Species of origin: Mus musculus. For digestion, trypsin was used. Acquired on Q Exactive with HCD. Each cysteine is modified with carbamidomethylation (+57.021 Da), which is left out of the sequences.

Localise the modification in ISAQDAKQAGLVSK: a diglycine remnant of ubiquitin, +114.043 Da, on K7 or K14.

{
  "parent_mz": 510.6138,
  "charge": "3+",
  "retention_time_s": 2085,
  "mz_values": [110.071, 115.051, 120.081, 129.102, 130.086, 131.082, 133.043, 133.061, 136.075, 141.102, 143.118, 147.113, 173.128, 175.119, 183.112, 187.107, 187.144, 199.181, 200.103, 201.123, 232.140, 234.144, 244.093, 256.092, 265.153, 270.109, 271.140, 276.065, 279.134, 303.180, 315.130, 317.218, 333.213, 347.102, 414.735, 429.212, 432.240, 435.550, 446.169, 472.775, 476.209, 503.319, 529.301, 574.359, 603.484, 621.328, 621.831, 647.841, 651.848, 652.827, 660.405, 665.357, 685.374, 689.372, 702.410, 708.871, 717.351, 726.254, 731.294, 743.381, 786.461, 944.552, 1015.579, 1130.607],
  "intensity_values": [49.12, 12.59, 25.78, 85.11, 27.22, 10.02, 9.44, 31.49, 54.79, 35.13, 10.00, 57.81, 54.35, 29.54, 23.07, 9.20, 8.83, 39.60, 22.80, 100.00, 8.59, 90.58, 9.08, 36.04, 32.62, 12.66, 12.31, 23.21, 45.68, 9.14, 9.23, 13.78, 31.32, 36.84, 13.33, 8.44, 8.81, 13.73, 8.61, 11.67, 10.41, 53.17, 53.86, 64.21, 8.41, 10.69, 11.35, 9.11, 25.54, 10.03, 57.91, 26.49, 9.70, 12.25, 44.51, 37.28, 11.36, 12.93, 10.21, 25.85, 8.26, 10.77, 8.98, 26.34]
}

Agreement with y1 at 147.113, y2 at 234.144 and y6 at 574.359 is found for K7 but not for K14. K7 carries the modification: ISAQDAK[+114.0429]QAGLVSK.

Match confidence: 0.99
Peak assignments: 147.113 is y1, 234.144 is y2, 333.213 is y3, 503.319 is y5, 574.359 is y6, 702.410 is y7, 944.552 is y8, 472.775 is y8^2+, 1015.579 is y9, 1130.607 is y10, 665.357 is y12^2+, 708.871 is y13^2+, 201.123 is b2, 129.102 is y1-H2O, 130.086 is y1-NH3, 621.328 is y11-NH3^2+, 183.112 is b2-H2O, 173.128 is a2, 187.107 is int VS, 200.103 is int AQ, 244.093 is int QD, 315.130 is int AQD, 621.831 is y11-NH3^2+ isotope